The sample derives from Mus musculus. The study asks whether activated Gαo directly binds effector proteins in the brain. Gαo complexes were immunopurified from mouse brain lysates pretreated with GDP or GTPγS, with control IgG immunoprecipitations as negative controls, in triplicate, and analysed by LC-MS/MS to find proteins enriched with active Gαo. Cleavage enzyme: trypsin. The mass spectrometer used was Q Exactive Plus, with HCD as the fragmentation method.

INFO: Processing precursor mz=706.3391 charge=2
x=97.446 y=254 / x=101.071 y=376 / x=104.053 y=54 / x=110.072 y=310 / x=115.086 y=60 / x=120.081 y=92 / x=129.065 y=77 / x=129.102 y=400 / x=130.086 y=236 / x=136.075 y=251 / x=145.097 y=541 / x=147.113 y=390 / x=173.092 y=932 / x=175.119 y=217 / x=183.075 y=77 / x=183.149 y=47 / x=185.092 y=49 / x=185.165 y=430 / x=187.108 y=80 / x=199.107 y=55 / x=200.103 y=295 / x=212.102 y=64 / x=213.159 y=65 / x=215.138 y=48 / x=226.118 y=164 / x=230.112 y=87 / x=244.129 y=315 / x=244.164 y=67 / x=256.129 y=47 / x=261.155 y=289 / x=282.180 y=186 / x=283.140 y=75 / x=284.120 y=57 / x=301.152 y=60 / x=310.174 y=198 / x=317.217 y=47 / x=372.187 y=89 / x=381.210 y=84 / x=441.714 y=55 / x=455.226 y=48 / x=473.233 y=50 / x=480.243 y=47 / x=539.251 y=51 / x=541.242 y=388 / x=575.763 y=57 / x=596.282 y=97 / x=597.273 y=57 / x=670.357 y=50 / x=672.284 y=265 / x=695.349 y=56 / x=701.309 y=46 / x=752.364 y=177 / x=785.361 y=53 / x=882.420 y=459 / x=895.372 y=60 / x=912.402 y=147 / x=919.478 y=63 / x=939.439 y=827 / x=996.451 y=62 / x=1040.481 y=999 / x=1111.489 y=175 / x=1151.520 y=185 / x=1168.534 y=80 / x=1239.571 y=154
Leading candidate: TAAQTGPLMC[+57.0215]AYK
Probability: 99%
Modifications: carbamidomethylation on C10; Precursor error: +0.1 ppm; Explained intensity: 70%; Bond coverage: 11 of 12; Source protein: Membrane-associated phosphatidylinositol transfer protein 1 (Pitpnm1, O35954); Location: 179-191; Precursor neutral mass: 1410.664 Da
Fragment assignments: 101.071 = imm. Q, 104.053 = imm. M, 129.102 = y1-H2O, 130.086 = y1-NH3, 136.075 = imm. Y, 145.097 = a2, 147.113 = y1, 173.092 = b2, 200.103 = int AQ, 212.102 = int QT-H2O, 226.118 = b3-H2O, 230.112 = int QT, 244.129 = b3, 256.129 = int TGP, 283.140 = int AQT-H2O, 301.152 = int AQT, 310.174 = y2, 372.187 = b4, 381.210 = y3, 441.714 = y7++, 455.226 = b5-H2O, 473.233 = b5, 541.242 = y4, 575.763 = y10-H2O++, 672.284 = y5, 785.361 = y6, 882.420 = y7, 939.439 = y8, 1040.481 = y9, 1151.520 = y10-NH3, 1168.534 = y10, 1239.571 = y11